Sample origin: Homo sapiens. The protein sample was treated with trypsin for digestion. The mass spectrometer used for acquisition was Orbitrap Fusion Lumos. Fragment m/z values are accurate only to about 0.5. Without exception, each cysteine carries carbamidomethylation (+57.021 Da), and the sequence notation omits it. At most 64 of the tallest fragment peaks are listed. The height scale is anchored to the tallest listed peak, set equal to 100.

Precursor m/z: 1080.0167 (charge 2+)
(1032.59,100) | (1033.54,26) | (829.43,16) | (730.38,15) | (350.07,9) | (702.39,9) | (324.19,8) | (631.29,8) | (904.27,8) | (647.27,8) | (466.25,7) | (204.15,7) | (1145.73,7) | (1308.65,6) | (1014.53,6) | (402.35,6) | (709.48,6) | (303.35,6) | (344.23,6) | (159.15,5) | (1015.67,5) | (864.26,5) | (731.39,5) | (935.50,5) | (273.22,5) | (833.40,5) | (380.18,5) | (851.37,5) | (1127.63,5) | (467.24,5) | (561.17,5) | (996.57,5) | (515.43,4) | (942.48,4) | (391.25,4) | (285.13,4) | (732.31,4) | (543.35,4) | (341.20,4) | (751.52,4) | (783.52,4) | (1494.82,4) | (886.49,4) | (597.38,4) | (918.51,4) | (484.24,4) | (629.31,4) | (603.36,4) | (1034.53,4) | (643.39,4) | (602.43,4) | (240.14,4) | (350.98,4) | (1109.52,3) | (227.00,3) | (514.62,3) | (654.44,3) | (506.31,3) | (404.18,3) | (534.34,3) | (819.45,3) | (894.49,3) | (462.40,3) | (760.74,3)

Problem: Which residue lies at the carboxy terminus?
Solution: Lysine (K).

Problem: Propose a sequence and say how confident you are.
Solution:
1. SQGAGTYWYLPPECFVVGK | 0.99

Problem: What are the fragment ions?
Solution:
mz,ion
204.15,y2 +GK
303.35,y3 +V
402.35,y4 +V
709.48,y6 +CF
935.50,y8 +PE
1032.59,y9 +P
1145.73,y10 +L
1308.65,y11 +Y
1494.82,y12 +W
829.43,y13^2+ +Y
273.22,b3 +SQG
344.23,b4 +A
851.37,b8
918.51,y8-17
484.24,b6-18
647.27,b7-18
833.40,b8-18
996.57,b9-18
1109.52,b10-18
159.15,immonium W
1033.54,y9 isotope

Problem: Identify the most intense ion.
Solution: Ion y9 is the peak at m/z 1032.59: the last 9 residues (PPECFVVGK), charge 1+.

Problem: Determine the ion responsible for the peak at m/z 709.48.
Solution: m/z 709.48, ion y6, the last 6 residues (CFVVGK), charge 1+.